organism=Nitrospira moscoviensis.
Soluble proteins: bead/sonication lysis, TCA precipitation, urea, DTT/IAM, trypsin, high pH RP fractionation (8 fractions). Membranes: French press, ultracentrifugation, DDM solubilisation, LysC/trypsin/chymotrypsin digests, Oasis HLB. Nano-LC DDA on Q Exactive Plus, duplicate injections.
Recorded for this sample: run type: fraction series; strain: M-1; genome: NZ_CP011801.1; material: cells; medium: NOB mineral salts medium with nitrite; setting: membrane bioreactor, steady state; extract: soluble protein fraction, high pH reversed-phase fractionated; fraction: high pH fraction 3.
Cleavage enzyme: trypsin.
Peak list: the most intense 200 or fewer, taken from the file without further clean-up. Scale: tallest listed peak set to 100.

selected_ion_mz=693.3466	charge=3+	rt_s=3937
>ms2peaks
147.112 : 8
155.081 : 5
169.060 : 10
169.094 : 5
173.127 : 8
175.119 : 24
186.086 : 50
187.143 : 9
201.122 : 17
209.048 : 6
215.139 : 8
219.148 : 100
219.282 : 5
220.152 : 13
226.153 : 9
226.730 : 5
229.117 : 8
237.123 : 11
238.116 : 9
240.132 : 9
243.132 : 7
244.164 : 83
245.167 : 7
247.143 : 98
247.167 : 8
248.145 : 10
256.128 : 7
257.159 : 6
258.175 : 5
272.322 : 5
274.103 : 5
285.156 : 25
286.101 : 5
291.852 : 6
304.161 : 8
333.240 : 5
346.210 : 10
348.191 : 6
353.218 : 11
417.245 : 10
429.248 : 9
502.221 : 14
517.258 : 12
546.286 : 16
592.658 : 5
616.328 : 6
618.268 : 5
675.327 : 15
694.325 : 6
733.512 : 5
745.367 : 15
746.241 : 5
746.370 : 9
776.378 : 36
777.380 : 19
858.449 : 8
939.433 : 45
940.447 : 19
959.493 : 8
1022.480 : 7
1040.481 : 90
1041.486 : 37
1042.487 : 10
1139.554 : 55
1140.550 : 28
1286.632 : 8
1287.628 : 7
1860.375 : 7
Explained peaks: 147.112 = y1, 244.164 = y2, 517.258 = y5, 616.328 = y6, 745.367 = y7, 858.449 = y8, 959.493 = y9, 186.086 = b2, 285.156 = b3, 226.153 = y2-H2O, 169.060 = b2-NH3, 939.433 = b10-NH3, 257.159 = a3, 238.116 = internal TPG-H2O, 256.128 = internal TPG, 274.103 = internal TGD, 245.167 = y2 isotope, 746.370 = y7 isotope
Possible sequences:
1. ANVIDSTPGTYTIEVTGDPK [high, 90%]
PTMs: none | Theoretical neutral mass: 2077.0215 Da | Cleavages seen: 9 of 19 | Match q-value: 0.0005 | Source protein: Acetolactate synthase small subunit (ilvH, A0A0K2G8V2) | Measured neutral mass: 2077.018 Da | Stretches of unproven order: A1-N2, I4-Y11, T16-D18
Looks chimeric with: VFVTYTEELER, 2+, precursor 693.35. Ions: 175.119 = y1, 247.143 = b2, 304.161 = y2, 346.210 = b3, 417.245 = y3, 546.286 = y4, 675.327 = y5, 776.378 = y6, 1040.481 = y8, 1139.554 = y9